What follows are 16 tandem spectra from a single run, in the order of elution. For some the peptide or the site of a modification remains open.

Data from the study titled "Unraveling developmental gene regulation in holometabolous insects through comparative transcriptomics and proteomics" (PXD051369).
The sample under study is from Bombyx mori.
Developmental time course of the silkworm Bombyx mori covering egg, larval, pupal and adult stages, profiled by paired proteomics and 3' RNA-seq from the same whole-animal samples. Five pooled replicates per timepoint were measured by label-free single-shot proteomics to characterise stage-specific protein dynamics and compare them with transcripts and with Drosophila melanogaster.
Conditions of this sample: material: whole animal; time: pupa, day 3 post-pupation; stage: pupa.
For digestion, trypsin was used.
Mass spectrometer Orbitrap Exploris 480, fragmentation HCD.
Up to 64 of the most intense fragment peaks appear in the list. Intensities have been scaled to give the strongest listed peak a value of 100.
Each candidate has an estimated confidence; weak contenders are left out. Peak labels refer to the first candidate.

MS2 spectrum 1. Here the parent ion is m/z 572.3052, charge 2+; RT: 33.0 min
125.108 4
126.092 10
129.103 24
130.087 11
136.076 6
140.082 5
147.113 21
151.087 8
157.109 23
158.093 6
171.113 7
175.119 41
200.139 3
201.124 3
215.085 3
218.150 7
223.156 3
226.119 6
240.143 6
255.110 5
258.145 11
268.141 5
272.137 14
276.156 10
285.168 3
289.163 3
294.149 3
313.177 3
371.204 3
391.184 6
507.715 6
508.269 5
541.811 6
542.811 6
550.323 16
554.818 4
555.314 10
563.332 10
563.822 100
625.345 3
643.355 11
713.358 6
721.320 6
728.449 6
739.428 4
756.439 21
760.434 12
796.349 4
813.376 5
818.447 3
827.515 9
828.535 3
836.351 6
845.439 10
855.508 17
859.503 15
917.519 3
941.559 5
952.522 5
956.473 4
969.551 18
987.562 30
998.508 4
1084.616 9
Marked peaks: y1 +K (147.113), y2 +A (218.150), y8 (845.439), b1 +[Acetyl]-K (171.113), b7 (813.376), y1-H2O (129.103), y1-NH3 (130.087), y2-H2O (200.139), y2-NH3 (201.124), y9-NH3 (956.473), b7-NH3 (796.349)
Leading candidate: [Acetyl]-KQGVDENIAK (low, 40%)

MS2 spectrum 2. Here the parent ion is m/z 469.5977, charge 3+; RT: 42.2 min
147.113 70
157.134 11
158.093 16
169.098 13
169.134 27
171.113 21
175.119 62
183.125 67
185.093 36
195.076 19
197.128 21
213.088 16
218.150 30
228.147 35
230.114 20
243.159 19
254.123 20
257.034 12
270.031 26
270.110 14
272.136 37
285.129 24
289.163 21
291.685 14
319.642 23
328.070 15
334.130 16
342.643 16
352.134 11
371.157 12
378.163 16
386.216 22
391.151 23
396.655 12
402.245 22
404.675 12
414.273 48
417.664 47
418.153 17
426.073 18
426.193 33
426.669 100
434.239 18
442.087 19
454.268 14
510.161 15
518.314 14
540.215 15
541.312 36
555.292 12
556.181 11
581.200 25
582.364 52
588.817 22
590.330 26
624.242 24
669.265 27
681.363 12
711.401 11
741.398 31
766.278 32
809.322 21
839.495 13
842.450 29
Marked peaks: y1 +K (147.113), y2 +A (218.150), y4 +PV (414.273), y5²⁺ +A (243.159), y6 +P (582.364), y6²⁺ (291.685), y7 +E (711.401), y8 +K (839.495), y10²⁺ +PV (518.314), b2 +DP (213.088), b3 +G (270.110), b4 +T (371.157), b2-H2O (195.076), a2 (185.093), internal PVKE (454.268)
Leading candidate: DPGTPVKEPAPVAK at M+1 (very high, 99%)
Elemental formula: C63H104N16O20
Theoretical neutral mass: 1404.7613 Da
Stretches of unproven order: D1-P2, P5-V6, P11-V12

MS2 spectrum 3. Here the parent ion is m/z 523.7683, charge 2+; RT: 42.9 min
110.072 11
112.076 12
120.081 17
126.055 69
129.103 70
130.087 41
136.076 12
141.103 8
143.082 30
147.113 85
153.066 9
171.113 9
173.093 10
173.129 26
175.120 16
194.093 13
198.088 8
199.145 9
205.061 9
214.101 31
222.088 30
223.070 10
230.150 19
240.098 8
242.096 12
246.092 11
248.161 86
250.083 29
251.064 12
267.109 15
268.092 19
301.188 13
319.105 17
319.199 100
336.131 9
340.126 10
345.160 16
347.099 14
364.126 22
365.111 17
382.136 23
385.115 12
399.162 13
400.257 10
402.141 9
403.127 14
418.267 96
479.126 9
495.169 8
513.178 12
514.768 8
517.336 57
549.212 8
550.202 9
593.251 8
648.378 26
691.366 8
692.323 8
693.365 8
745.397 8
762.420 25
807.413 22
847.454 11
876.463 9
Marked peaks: y1 +K (147.113), y2 +T (248.161), y3 +A (319.199), y4 +V (418.267), y5 +V (517.336), y6 +M (648.378), y7 +N (762.420), y8 +N (876.463), b3 +[Acetyl]-QNN (399.162), y1-H2O (129.103), y1-NH3 (130.087), y2-H2O (230.150), y3-H2O (301.188), y4-H2O (400.257), y7-NH3 (745.397), b2-H2O (267.109), b2-NH3 (268.092), b3-NH3 (382.136), b4-NH3 (513.178), a1 (143.082), p-H2O²⁺ (514.768), internal VA (171.113), internal AT (173.093), internal VV (199.145), internal NM (246.092), internal NMV (345.160)
Leading candidate: [Acetyl]-QNNMVVATK (high, 85%)
Elemental formula: C43H75N13O15S
Theoretical neutral mass: 1045.5226 Da
Stretches of unproven order: none

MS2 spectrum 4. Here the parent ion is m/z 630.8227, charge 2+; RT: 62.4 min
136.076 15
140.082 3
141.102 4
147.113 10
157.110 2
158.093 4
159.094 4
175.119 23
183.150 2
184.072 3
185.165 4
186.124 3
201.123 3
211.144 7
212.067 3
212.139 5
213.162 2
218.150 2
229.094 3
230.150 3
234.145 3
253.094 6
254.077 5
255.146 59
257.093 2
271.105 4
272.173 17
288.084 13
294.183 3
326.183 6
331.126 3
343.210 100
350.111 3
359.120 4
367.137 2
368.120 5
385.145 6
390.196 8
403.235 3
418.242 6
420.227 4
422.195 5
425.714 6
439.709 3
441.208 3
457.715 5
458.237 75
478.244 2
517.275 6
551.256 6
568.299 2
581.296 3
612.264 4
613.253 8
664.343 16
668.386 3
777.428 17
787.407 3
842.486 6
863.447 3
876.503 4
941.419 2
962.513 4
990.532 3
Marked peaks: y1 +K (147.113), y2 +A (218.150), y4 +NA (403.235), y5 +N (517.275), y6 +F (664.343), y7 +I (777.428), y8 +V (876.503), y9 +N (990.532), b2 +[Acetyl]-NN (271.105), b3 +N (385.145), y2-NH3 (201.123), b2-H2O (253.094), b2-NH3 (254.077), b3-H2O (367.137), b3-NH3 (368.120)
Leading candidate: [Acetyl]-NNNVIFNNAAK (high, 85%)
Elemental formula: C54H85N17O18
Theoretical neutral mass: 1259.6258 Da
Species: Bombyx mori
Stretches of unproven order: N1-N2, N8-A9

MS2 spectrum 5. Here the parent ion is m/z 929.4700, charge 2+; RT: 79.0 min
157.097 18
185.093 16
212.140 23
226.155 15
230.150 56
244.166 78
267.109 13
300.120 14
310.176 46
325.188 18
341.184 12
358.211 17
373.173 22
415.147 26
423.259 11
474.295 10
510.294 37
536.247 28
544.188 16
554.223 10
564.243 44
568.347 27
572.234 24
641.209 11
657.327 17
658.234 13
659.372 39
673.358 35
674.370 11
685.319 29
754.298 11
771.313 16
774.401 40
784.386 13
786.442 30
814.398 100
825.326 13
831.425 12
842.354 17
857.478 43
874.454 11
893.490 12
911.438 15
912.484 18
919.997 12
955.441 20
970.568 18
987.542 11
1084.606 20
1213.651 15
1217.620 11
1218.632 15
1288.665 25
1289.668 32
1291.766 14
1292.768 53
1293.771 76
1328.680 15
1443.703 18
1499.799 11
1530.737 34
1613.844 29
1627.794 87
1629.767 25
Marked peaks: y2 +YK (310.176), y3 +L (423.259), y4 +S (510.294), y5 +Y (673.358), y6 +L (786.442), y7 +A (857.478), y8 +L (970.568), y9 +N (1084.606), y10 +E (1213.651), y11 +D (1328.680), y12 +D (1443.703), y13 +S (1530.737), y14 +P (1627.794), y14²⁺ (814.398), b2 +TK (230.150), b10²⁺ (536.247), b2-H2O (212.140), internal PSD (300.120), internal PSDD (415.147), internal PSDDE (544.188), internal PSDDEN (658.234)
Leading candidate: TKPSDDENLALYSLYK at M+1 (very high, 99%)
Elemental formula: C83H129N19O29
Theoretical neutral mass: 1855.9204 Da
Species: Bombyx mori
Stretches of unproven order: T1-K2, Y15-K16

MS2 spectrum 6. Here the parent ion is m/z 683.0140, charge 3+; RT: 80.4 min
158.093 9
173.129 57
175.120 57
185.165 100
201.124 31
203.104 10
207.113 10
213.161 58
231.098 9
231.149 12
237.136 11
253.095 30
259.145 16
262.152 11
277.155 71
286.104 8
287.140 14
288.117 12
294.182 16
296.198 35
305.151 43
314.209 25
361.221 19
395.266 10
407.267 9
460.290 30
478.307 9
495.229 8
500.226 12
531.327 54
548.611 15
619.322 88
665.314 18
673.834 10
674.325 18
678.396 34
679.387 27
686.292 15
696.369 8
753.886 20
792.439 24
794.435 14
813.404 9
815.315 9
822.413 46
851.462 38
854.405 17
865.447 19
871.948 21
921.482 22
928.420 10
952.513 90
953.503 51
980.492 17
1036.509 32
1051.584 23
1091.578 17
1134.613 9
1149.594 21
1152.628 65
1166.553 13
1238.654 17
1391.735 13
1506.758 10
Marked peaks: y1 +R (175.120), y2 +S (262.152), y3 +V (361.221), y4 +V (460.290), y5 +A (531.327), y6 +F (678.396), y7 +N (792.439), y8 +E (921.482), y9 +D (1036.509), y10 +L (1149.594), y13 +GGK (1391.735), y13²⁺ (696.369), y14 +D (1506.758), y14²⁺ (753.886), y15²⁺ +H (822.413), y15³⁺ (548.611), y16²⁺ +V (871.948), b2 +[Acetyl]-VY (305.151), y1-NH3 (158.093), y15-H2O²⁺ (813.404), b2-H2O (287.140), a2 (277.155)
Leading candidate: [Acetyl]-VYVHDGGKLDENFAVVSR (high, 85%)
Elemental formula: C91H139N25O29
Theoretical neutral mass: 2046.0171 Da
Stretches of unproven order: V1-Y2, G6-K8

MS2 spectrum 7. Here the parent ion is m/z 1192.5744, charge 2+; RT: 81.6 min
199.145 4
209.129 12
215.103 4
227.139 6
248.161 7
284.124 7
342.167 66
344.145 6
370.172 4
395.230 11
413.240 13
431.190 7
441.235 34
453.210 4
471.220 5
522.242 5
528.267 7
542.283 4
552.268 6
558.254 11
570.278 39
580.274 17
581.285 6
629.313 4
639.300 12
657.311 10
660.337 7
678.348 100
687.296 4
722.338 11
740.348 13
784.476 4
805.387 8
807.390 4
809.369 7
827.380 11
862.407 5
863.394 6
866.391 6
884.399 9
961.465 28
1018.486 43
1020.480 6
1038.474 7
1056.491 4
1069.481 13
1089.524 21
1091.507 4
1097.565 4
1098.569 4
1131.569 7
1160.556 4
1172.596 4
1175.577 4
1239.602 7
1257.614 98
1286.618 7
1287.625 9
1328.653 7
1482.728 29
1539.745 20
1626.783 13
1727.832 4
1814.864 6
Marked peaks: y2 +TK (248.161), y3 +F (395.230), y6 +PGE (678.348), y7 +E (807.390), y9 +PG (961.465), y10 +G (1018.486), y11 +A (1089.524), y12 +A (1160.556), y13 +P (1257.614), y13²⁺ (629.313), y14 +A (1328.653), y16 +PG (1482.728), y17 +G (1539.745), y18 +S (1626.783), y19 +T (1727.832), y20 +S (1814.864), b2 +[Acetyl]-LA (227.139), b3 +D (342.167), b4 +V (441.235), b5 +E (570.278), b6 +S (657.311), b11 (1056.491), y6-H2O (660.337), y13-H2O (1239.602), y18-NH3²⁺ (805.387), b2-H2O (209.129), b5-H2O (552.268), b6-H2O (639.300), b7-H2O (740.348), b8-H2O (827.380), b9-H2O (884.399), b11-H2O (1038.474), a2 (199.145), a4 (413.240), a5 (542.283), internal DV (215.103), internal PGE (284.124), internal DVE (344.145)
Leading candidate: [Acetyl]-LADVESTSGPGAPAAGPGEPGEFTK (high, 90%)
Elemental formula: C103H158N26O39
Theoretical neutral mass: 2383.1179 Da
Species: Bombyx mori
Stretches of unproven order: L1-A2, P10-G11, P17-G18, P20-E22, T24-K25

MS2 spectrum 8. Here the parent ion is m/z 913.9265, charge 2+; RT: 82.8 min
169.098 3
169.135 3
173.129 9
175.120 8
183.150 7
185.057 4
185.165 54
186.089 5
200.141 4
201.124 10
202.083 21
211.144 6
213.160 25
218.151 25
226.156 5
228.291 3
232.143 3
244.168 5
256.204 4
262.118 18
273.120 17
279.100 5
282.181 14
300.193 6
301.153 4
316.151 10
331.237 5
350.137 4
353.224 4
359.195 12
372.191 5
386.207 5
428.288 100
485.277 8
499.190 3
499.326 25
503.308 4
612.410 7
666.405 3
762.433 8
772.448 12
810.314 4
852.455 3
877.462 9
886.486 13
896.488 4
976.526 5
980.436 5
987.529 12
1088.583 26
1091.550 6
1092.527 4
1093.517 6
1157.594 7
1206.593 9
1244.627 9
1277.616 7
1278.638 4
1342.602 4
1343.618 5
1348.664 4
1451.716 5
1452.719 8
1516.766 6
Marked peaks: y1 +R (175.120), y7 (762.433), y8 +N[Deamidated] (877.462), y9 +V (976.526), y10 +D (1091.550), y11 +D (1206.593), y12 +A (1277.616), y13 +A (1348.664), b2 +TV (201.124), b3 +D (316.151), a2 (173.129)
Leading candidate: TVDYAADDVN[Deamidated]GFNAVVR (high, 90%)
Elemental formula: C79H119N21O29
Theoretical neutral mass: 1825.8483 Da
Stretches of unproven order: T1-V2, G11-V16

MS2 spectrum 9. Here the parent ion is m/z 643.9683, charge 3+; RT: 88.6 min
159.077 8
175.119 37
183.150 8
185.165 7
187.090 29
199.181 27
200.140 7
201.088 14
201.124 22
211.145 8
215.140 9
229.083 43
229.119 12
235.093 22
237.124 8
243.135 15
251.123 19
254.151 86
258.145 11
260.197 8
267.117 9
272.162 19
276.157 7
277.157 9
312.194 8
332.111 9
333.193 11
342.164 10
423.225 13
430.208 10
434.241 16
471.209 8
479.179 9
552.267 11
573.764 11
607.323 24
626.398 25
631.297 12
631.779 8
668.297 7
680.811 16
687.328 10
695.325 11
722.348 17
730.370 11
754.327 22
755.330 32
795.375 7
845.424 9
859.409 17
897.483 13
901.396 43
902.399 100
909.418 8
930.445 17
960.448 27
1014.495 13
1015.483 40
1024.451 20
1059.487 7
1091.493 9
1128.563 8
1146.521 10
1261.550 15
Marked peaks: y1 +R (175.119), y5 (607.323), y6 +D (722.348), y7 +H (859.409), y7²⁺ (430.208), y8 +A (930.445), y9 +E (1059.487), y10 +S (1146.521), y10²⁺ (573.764), y11 +D (1261.550), y12²⁺ +V (680.811), b2 +[Acetyl]-AD (229.083), b3 +I (342.164), b4 +E (471.209), b5-H2O (552.267), a2 (201.088), internal DSE (332.111)
Leading candidate: [Acetyl]-ADIEVVDSEAHDGIFDR (moderate, 75%)

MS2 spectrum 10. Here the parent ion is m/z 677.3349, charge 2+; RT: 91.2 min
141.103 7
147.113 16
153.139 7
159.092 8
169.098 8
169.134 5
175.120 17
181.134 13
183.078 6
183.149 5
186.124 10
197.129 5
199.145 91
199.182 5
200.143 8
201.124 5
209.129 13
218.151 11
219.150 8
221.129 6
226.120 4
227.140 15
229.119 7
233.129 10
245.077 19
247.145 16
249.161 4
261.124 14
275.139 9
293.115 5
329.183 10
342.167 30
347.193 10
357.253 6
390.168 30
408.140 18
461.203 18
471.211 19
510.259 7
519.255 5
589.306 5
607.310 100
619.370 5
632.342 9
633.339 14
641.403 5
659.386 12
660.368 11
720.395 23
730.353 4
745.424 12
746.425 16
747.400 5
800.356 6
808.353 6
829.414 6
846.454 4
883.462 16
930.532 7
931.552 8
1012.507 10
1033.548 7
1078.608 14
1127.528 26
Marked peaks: y1 +K (147.113), y2 +A (218.151), y3 +E (347.193), y4 +Y (510.259), y5 +P (607.310), y6 +L (720.395), y7 +Y (883.462), y8 +E (1012.507), y9 +D (1127.528), b2 +[Acetyl]-AL (227.140), b3 +D (342.167), b4 +E (471.211), y2-NH3 (201.124), y3-H2O (329.183), y5-H2O (589.306), b2-H2O (209.129), a2 (199.145), internal LD (229.119), internal PY-CO (233.129), internal DE (245.077), internal PY (261.124), internal EY (293.115), internal PYE (390.168), internal DEY (408.140), internal PYEA (461.203)
Leading candidate: [Acetyl]-ALDEYLPYEAK (high, 85%)
Elemental formula: C63H92N12O21
Theoretical neutral mass: 1352.6500 Da
Stretches of unproven order: A1-L2

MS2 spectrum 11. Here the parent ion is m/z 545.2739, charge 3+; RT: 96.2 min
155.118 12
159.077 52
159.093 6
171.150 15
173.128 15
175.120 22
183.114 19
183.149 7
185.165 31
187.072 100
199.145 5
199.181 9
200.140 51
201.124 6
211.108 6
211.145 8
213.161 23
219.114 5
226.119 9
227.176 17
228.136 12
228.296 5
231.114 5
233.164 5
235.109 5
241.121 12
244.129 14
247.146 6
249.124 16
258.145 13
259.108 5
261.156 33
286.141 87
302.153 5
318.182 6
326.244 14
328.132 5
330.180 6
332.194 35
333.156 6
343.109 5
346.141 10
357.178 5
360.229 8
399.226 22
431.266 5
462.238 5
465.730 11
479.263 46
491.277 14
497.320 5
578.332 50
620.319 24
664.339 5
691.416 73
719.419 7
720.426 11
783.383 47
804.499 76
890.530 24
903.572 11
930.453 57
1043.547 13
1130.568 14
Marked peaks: y1 +R (175.120), y3 +K[Carbamidomethyl]M (491.277), y4 +E (620.319), y5 +Y (783.383), y6 +F (930.453), y6²⁺ (465.730), y7 +I (1043.547), y8 +S (1130.568), b2 +NL (228.136), b3 +E (357.178), y4-NH3²⁺ (302.153), b2-NH3 (211.108), a2 (200.140)
Leading candidate: NLEFSIFYEK[Carbamidomethyl]MR (moderate, 65%) or NLEFSIFYEKM[Carbamidomethyl]R (very low, 10%)
These differ only in where the modification sits.

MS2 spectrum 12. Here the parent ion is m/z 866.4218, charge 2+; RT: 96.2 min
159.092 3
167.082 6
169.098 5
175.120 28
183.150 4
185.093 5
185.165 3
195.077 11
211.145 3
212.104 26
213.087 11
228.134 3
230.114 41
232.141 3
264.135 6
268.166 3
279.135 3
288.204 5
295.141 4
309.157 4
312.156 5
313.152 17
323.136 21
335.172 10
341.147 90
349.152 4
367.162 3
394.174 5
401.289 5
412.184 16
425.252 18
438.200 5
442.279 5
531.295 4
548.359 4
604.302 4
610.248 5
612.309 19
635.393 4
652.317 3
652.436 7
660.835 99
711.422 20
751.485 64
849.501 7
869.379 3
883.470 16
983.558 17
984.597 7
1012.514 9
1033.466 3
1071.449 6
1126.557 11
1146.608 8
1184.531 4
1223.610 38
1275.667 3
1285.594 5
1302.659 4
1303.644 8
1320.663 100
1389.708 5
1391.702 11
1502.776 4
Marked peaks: y1 +R (175.120), y2 +L (288.204), y3 +L (401.289), y4 +F (548.359), y5 +Y (711.422), y7 +GD (883.470), y8 +E (1012.514), y9 +N (1126.557), y10 +P (1223.610), y10²⁺ (612.309), y11 +P (1320.663), y11²⁺ (660.835), y12 +A (1391.702), b2 +[Delta:H(2)C(2)]-EG (213.087), b3 +Q (341.147), b4 +A (412.184), y11-H2O (1302.659), y11-NH3 (1303.644), y11-NH3²⁺ (652.317), b2-H2O (195.077), b3-H2O (323.136), b4-H2O (394.174), a2 (185.093), a3 (313.152), internal AP (169.098), internal PN (212.104), internal PPN (309.157), internal PPNE (438.200), internal PPNEGD (610.248)
Leading candidate: [Delta:H(2)C(2)]-EGQAPPNEGDYFLLR (moderate, 80%)

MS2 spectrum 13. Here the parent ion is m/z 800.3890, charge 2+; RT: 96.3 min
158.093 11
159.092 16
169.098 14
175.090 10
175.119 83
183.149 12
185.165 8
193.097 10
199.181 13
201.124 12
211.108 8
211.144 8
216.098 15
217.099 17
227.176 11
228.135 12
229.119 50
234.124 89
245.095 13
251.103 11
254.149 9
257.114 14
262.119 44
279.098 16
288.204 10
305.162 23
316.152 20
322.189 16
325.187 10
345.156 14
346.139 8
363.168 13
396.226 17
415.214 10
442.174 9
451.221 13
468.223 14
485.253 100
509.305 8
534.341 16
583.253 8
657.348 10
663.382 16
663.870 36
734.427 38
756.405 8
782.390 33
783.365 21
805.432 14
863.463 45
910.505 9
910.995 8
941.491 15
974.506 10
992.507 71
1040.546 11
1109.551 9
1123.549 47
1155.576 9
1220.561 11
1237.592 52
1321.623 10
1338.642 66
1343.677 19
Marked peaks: no ion series assigned
Leading candidate: no confident match

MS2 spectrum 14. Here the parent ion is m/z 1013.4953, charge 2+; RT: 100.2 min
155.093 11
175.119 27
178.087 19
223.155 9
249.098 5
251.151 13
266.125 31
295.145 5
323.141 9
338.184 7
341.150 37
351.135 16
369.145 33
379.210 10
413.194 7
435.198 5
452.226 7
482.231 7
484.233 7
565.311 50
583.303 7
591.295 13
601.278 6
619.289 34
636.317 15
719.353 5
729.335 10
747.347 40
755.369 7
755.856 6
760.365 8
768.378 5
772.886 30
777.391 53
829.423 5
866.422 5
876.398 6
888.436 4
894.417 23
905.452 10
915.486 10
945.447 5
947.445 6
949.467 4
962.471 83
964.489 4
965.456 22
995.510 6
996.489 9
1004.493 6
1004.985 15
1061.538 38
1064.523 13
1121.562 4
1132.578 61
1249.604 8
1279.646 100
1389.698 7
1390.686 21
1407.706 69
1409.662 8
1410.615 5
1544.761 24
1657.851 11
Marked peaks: y1 +R (175.119), y2 +Y (338.184), y3 +N (452.226), y4 +L (565.311), y6 +PD (777.391), y7 +Q (905.452), y8 +G (962.471), y9 +V (1061.538), y10 +A (1132.578), y11 +F (1279.646), y12 +Q (1407.706), y13 +H (1544.761), y13²⁺ (772.886), y14 +L (1657.851), y14²⁺ (829.423), b2 +[Acetyl]-YY (369.145), b3 +L (482.231), b4 +H (619.289), b5 +Q (747.347), b6 +F (894.417), b7 +A (965.456), b8 +V (1064.523), b10 +GQ (1249.604), y3-NH3 (435.198), y6-NH3 (760.365), y8-NH3 (945.447), y12-H2O (1389.698), y12-NH3 (1390.686), b2-H2O (351.135), b4-H2O (601.278), b5-H2O (729.335), b6-H2O (876.398), b7-H2O (947.445), a1 (178.087), a2 (341.150), a4 (591.295), a5 (719.353), a6 (866.422), p-H2O²⁺ (1004.493), p-NH3²⁺ (1004.985), internal LH-CO (223.155), internal LH (251.151), internal HQ (266.125), internal LHQ (379.210), internal HQF (413.194), internal HQFA (484.233)
Leading candidate: [Acetyl]-YYLHQFAVGQPDLNYR (high, 85%)
Elemental formula: C95H132N24O26
Theoretical neutral mass: 2024.9745 Da
Species: Bombyx mori
Stretches of unproven order: Y1-Y2, P11-D12

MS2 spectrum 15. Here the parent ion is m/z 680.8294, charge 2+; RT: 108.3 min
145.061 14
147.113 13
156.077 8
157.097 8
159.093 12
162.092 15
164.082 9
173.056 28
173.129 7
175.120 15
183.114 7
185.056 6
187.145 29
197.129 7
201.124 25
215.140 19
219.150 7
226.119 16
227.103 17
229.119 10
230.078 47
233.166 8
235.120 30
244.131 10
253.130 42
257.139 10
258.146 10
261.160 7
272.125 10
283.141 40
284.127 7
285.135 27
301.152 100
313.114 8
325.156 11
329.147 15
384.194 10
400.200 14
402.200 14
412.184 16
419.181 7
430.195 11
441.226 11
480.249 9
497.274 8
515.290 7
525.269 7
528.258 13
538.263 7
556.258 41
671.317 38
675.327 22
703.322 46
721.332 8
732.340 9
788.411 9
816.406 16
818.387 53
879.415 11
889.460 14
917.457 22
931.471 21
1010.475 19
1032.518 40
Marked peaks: y2 +HP (253.130), y3 +F (400.200), y6 +N[Deamidated]GV (671.317), y7 +F (818.387), y8 +L (931.471), y9 +T (1032.518), b2 +GD (173.056), b3 +G (230.078), b4 +V (329.147), b5 +T (430.195), y2-H2O (235.120), b5-H2O (412.184), b6-H2O (525.269), a2 (145.061), a4 (301.152), a5 (402.200), internal GVT (258.146), internal DGV (272.125), internal GVFH (441.226)
Leading candidate: GDGVTLFN[Deamidated]GVFHP (high, 95%)
Elemental formula: C63H89N15O19
Theoretical neutral mass: 1359.6459 Da
Stretches of unproven order: G1-D2, N8-V10, H12-P13

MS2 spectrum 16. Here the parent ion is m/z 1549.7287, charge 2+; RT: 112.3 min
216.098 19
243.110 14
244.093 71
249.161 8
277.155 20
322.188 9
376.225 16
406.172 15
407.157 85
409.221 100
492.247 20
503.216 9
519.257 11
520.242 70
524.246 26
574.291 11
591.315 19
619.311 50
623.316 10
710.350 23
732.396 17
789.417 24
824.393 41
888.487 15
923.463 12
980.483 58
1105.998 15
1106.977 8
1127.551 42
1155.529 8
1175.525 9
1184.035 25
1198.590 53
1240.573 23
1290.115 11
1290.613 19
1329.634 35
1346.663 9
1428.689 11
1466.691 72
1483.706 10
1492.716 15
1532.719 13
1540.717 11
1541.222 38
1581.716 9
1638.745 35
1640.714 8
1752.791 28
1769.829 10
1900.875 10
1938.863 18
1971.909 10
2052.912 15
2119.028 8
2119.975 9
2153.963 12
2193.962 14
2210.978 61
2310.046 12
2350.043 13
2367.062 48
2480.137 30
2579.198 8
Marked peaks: y2 +FR (322.188), y3 +S (409.221), y4 +D (524.246), y5 +V (623.316), y6 +S (710.350), y7 +N (824.393), y8 +V (923.463), y9 +G (980.483), y10 +F (1127.551), y11 +A (1198.590), y12 +M (1329.634), y13 +H (1466.691), y14 +D (1581.716), y15 +G (1638.745), y16 +N (1752.791), y17 +W (1938.863), y18 +N (2052.912), y19 +T (2153.963), y20 +G (2210.978), y20²⁺ (1105.998), y21 +V (2310.046), y21²⁺ (1155.529), y22 +G (2367.062), y22²⁺ (1184.035), y23 +L (2480.137), y23²⁺ (1240.573), y24 +V (2579.198), y24²⁺ (1290.115), b2 +N[Deamidated]Q (244.093), b3 +Y (407.157), b4 +L (520.242), b5 +V (619.311), b6 +L (732.396), b7 +G (789.417), b8 +V (888.487), b16 (1769.829), b17 +M (1900.875), b18 +A (1971.909), y20-NH3 (2193.962), y22-NH3 (2350.043), y22-NH3²⁺ (1175.525), y27-NH3²⁺ (1483.706), b4-NH3 (503.216), a2 (216.098), a4 (492.247), a5 (591.315), p-H2O²⁺ (1540.717), p-NH3²⁺ (1541.222), internal YL-CO (249.161), internal YL (277.155), internal YLV (376.225), y24²⁺ isotope (1290.613)
Leading candidate: N[Deamidated]QYLVLGVGTNWNGDHMAFGVNSVDSFR (moderate, 70%) or NQ[Deamidated]YLVLGVGTNWNGDHMAFGVNSVDSFR (very low, 20%)
These differ only in where the modification sits.